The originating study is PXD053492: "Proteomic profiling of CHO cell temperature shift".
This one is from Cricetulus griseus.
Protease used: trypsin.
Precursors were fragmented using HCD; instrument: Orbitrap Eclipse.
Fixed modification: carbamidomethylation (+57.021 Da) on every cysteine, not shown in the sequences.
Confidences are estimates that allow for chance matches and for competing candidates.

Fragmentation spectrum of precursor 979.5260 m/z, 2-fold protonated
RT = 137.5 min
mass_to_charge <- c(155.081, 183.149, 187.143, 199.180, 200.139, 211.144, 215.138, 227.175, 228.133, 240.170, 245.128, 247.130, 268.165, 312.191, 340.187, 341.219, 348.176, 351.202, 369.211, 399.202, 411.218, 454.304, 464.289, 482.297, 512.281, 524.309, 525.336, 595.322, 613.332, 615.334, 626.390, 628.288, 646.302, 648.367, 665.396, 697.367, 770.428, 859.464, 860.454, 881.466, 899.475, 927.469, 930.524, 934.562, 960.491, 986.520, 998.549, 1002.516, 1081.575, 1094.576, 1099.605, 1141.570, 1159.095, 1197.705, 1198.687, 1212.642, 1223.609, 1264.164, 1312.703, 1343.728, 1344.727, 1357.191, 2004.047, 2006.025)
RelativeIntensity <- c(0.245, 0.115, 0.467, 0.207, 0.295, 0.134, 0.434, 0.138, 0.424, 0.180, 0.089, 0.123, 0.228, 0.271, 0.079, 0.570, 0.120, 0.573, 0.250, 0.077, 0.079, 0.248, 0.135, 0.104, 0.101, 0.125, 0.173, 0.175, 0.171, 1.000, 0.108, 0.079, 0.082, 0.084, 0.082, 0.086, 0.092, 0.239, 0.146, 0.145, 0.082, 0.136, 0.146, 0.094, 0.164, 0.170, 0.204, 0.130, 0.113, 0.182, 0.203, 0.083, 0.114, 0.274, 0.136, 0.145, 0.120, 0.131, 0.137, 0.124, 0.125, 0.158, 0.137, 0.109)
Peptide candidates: {"NILIATGSEVTPFPGITID": "secure"}
Modified residues: none
Precursor mass error: -1.7 ppm
Bonds covered: 12 of 18
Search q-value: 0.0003
Specificity: one end was not made by the enzyme
Marked peaks: 615.334 y6+ | 341.219 b3+ | 228.133 b2+ | 200.139 a2+ | 369.211 internal PGIT | 454.304 b4+ | 859.464 y8+ | 268.165 internal PGI | 998.549 b10+ | 1099.605 b11+ | 525.336 b5+ | 613.332 internal PFPGIT | 960.491 y9+ | 881.466 b9-H2O+ | 1344.727 b13+ 13C | 1343.728 b13+ | 247.130 y2+ | 348.176 y3+ | 1081.575 b11-H2O+ | 626.390 b6+ | 482.297 internal PGITI | 770.428 b8+ | 665.396 b7-H2O+ | 899.475 b9+ | 399.202 internal PFPG